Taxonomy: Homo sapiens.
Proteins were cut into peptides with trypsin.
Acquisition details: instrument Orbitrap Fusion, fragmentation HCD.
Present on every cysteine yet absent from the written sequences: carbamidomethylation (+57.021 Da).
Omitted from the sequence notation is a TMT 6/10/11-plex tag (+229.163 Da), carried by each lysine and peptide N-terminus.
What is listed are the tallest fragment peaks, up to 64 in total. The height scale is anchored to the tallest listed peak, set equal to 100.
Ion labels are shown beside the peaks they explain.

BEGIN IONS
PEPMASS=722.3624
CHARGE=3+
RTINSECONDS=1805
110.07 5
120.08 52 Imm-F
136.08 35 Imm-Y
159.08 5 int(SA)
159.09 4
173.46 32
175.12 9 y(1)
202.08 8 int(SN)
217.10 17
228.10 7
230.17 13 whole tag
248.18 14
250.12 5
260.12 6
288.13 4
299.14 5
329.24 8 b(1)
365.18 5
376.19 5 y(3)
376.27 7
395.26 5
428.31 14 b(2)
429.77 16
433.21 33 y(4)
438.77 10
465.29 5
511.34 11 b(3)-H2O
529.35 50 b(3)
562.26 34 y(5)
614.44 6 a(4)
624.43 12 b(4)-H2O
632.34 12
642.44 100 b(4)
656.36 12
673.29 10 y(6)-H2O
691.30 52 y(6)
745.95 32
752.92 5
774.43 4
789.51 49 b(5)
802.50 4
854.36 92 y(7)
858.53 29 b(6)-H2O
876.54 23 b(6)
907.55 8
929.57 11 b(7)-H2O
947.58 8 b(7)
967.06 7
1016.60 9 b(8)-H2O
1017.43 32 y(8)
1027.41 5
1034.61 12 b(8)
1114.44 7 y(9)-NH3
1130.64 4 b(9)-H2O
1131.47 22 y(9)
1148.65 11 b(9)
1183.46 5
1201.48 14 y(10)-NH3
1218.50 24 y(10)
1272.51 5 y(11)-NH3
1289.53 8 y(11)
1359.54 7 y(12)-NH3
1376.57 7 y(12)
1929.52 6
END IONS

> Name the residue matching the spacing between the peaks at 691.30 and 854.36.
Taking the difference yields 163.06, in agreement with tyrosine (Y), residue mass 163.06.

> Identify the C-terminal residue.
Residue: arginine (R).

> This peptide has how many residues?
It has 17 residues.

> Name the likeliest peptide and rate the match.
VVTIFSASNYYEEGSNR (confident, 99%)

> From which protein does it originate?
Serine/threonine-protein phosphatase with EF-hands 1 (PPEF1, O14829), residues 418 to 434.

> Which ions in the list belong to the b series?
b1, b2, b3, b4, b5, b6, b7, b8 and b9.